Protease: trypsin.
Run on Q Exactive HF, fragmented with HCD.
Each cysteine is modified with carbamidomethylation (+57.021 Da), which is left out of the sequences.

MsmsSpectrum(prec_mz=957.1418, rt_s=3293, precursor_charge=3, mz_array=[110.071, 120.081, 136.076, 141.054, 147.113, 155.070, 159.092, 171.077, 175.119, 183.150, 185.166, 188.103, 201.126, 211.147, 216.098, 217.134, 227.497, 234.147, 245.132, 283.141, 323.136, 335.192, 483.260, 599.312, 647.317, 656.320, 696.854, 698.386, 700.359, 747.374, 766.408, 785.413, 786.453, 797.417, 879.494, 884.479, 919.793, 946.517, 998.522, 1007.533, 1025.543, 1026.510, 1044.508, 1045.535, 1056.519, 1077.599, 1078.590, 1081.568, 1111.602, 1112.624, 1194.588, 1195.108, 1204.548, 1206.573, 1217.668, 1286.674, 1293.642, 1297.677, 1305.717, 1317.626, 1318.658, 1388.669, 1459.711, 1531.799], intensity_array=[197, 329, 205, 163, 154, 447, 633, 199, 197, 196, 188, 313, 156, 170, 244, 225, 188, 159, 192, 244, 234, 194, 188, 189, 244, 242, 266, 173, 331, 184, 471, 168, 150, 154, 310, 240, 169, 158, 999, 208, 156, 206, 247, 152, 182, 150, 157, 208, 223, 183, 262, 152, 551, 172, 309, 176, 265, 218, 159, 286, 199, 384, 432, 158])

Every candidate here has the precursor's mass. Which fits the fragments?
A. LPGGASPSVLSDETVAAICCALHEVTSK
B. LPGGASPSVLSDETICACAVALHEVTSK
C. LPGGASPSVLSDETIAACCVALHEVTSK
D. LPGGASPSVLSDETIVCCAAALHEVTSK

Answer: A
In terms of matched b and y ions, the counts are 16 for A, 11 for B, 11 for C and 11 for D.

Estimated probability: 0.99
Marked peaks: y1 +K (147.113) | y2 +S (234.147) | y3 +T (335.192) | y6 +HEV (700.359) | y8 +AL (884.479) | y9 +C (1044.508) | y10 +C (1204.548) | y11 +I (1317.626) | y12 +A (1388.669) | y13 +A (1459.711) | b2 +LP (211.147) | b6 (483.260) | b9 +PSV (766.408) | b10 +L (879.494) | b12 +SD (1081.568) | b26^2 (1318.658) | y3-H2O^2 (159.092) | y9-H2O (1026.510) | b14-H2O (1293.642) | a2 (183.150) | int GAS (216.098) | int PGGA (283.141) | immonium H (110.071)